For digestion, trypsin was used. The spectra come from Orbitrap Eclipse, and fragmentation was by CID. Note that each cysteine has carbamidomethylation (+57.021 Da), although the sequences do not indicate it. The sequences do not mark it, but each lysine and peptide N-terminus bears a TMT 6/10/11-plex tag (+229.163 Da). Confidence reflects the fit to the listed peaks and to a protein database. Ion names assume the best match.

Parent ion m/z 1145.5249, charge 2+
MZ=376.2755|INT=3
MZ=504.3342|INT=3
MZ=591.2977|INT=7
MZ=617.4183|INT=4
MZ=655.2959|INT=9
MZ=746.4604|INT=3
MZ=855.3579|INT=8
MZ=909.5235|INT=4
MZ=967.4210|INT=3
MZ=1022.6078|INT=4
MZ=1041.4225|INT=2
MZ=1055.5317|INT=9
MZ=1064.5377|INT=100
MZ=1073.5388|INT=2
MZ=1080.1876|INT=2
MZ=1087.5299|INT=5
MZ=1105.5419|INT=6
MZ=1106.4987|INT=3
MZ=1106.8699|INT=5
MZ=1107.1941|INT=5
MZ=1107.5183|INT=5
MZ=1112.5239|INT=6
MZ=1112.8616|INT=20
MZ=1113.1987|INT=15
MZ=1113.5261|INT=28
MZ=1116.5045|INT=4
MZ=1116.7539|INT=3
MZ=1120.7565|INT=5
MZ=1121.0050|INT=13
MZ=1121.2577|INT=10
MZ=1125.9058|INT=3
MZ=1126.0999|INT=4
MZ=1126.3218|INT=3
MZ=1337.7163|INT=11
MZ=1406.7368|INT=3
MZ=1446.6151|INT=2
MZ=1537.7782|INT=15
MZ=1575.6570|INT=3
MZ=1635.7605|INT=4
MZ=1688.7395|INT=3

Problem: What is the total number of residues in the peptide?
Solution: 14 residues.

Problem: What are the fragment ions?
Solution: y1 376.2755, y2 504.3342, y3 617.4183, y4 746.4604, y5 909.5235, y6 1022.6078, y9 1337.7163, y11 1635.7605, b3 655.2959, y10-H3PO4 1406.7368, y11-H3PO4 1537.7782, b3-CH4SO 591.2977, b5-H3PO4 855.3579, b7-H3PO4 1041.4225, b10-H3PO4 1446.6151, b11-H3PO4 1575.6570, b12-H3PO4 1688.7395, prec-CH4SO++ 1113.5261

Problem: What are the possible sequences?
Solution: YM(+15.99)DMS(+79.97)GEELYEIQK (confidence 99%)

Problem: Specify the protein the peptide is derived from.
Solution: DNA2/NAM7 helicase, putative (PF3D7_1010200, Q8IJU3), residues 1618 to 1631.

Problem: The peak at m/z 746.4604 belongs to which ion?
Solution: Ion y4 is the peak at m/z 746.4604: the last 4 residues (EIQK), charge 1+.

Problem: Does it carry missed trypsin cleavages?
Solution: Missed cleavages: none.